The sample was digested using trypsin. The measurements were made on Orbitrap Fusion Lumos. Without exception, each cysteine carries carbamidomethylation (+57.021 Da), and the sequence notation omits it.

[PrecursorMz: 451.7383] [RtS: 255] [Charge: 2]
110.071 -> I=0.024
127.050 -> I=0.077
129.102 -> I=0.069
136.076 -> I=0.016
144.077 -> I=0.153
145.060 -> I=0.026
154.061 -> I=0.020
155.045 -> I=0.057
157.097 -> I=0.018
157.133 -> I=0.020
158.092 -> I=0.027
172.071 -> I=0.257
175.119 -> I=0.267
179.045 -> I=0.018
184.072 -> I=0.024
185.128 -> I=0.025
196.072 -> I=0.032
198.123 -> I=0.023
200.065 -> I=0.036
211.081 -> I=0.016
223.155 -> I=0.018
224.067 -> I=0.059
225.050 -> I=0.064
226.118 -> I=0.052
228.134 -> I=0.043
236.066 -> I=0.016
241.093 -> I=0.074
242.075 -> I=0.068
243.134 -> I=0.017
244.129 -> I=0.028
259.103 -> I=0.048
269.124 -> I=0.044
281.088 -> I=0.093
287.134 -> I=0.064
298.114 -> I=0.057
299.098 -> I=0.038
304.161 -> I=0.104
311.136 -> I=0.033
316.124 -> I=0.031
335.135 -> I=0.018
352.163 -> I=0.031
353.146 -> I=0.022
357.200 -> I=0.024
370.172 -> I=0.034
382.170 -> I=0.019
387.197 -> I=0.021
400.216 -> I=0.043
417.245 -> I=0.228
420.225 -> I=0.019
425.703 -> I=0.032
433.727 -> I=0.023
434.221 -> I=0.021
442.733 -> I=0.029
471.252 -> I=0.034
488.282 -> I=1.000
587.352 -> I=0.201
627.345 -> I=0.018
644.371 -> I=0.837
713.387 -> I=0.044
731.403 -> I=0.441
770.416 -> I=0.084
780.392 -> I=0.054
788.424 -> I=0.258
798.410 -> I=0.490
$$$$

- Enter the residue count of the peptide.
  9 residues long.

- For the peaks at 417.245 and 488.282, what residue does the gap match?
  Measured gap 71.037 versus residue mass 71.037: a match to alanine (A).

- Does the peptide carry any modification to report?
  No modification to report.

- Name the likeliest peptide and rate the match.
  NGSGVALER, 99%

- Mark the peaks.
  127.050  int. GS-H2O
129.102  int. GV-CO
144.077  a2
145.060  int. GS
154.061  b2-H2O
155.045  b2-NH3
157.097  int. GV
157.133  int. AL-CO
158.092  y1-NH3
172.071  b2
175.119  y1
185.128  int. AL
226.118  int. SGV-H2O
228.134  int. GVA
241.093  b3-H2O
242.075  b3-NH3
243.134  int. LE
244.129  int. SGV
259.103  b3
287.134  y2-NH3
298.114  b4-H2O
299.098  b4-NH3
304.161  y2
316.124  b4
357.200  y7-H2O 2+
400.216  y3-NH3
417.245  y3
442.733  precursor-H2O 2+
471.252  y4-NH3
488.282  y4
587.352  y5
627.345  y6-NH3
644.371  y6
713.387  y7-H2O
731.403  y7
770.416  y8-H2O
788.424  y8

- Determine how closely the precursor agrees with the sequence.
  m/z (calc) = 451.7381; error = +0.3 ppm.

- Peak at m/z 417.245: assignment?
  Peak at m/z 417.245, assigned y3: the last 3 residues (LER), charge 1+.

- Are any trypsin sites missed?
  The peptide contains none.

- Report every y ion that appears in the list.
  y1, y2, y3, y4, y5, y6, y7 and y8.